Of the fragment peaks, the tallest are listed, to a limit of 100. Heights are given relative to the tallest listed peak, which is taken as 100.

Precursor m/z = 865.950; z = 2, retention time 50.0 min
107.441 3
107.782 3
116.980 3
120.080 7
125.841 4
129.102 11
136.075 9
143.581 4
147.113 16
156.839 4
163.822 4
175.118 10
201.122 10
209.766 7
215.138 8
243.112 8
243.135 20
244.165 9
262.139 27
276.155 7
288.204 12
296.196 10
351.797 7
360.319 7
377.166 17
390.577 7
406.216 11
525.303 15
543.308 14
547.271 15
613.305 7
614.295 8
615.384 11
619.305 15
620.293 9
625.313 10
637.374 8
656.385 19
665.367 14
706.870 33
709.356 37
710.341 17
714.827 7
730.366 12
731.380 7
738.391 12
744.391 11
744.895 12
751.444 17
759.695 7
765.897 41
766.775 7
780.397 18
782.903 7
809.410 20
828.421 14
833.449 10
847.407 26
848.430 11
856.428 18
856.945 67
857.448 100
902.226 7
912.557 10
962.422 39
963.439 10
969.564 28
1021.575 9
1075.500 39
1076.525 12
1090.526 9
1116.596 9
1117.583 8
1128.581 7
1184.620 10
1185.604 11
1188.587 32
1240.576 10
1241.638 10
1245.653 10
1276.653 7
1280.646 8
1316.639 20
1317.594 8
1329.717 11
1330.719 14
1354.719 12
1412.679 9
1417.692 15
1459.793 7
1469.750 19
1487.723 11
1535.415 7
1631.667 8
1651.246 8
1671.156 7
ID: LSLTQLIDHYGLDDK
Confidence in the match: near certain, 99%
Mods: none | Molecular formula: C77H123N19O26 | Share of listed intensity explained: 51% | Backbone bonds with an ion: 14 of 14 | Residues the ladder does not order: none
Peak identities:
mz,ion
147.113,y1
262.139,y2
377.166,y3
547.271,y5
710.341,y6
847.407,y7
962.422,y8
1075.500,y9
1188.587,y10
1316.639,y11
1417.692,y12
709.356,y12^2
765.897,y13^2
809.410,y14^2
201.122,b2
543.308,b5
656.385,b6
1021.575,b9
1184.620,b10
1241.638,b11
1354.719,b12
1469.750,b13
129.102,y1-18
296.196,b3-18
525.303,b5-18
856.945,p-18^2
857.448,p-17^2
215.138,internal-LT
136.075,Imm-Y

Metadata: Sample details: run type: standard. Fragmentation: HCD. The sample consists of synthetic peptides.